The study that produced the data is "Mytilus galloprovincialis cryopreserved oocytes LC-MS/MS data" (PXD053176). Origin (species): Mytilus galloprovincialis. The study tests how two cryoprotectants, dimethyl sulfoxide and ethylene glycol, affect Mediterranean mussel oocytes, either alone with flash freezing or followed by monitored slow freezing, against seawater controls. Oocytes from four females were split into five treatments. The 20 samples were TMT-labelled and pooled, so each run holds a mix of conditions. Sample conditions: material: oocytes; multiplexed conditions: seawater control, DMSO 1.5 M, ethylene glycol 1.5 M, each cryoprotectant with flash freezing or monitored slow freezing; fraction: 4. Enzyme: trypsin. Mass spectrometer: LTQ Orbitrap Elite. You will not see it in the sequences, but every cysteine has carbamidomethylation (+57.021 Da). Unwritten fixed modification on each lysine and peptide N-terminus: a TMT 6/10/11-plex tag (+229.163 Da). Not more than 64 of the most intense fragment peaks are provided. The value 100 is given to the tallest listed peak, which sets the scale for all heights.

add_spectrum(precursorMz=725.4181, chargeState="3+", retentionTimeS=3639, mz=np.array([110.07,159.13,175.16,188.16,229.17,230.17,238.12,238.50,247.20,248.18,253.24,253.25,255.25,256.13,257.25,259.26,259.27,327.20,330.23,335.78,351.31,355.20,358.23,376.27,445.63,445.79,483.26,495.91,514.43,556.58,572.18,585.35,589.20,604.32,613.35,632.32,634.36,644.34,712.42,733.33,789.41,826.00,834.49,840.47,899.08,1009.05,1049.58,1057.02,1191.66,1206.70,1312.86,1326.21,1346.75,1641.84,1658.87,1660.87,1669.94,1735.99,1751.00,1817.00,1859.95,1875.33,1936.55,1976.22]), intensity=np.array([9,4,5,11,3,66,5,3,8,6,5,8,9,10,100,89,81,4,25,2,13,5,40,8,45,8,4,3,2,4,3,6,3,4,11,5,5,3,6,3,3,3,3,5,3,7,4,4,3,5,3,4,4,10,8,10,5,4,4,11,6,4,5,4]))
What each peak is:
376.27,y1
634.36,y3
1206.70,y6
1817.00,y12
358.23,b1
613.35,b4
712.42,b5
840.47,b6
330.23,a1
585.35,a4
230.17,intact tag
Proposed peptides:
1) QPSAVQQTNKEEK (almost certain)
Modified residues: only the fixed ones
Monoisotopic mass: 2173.2311 Da
Precursor mass error: +0.6 ppm
Intensity explained: 25%
Bonds covered: 7 of 12
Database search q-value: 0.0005
Protein match: G-protein coupled receptors family 3 profile domain-containing protein (MGAL_10B033372, A0A8B6HDD9)
Residues: 537-549
Taxon: Mytilus galloprovincialis
Order not shown by the fragments: P2-A4, T8-K10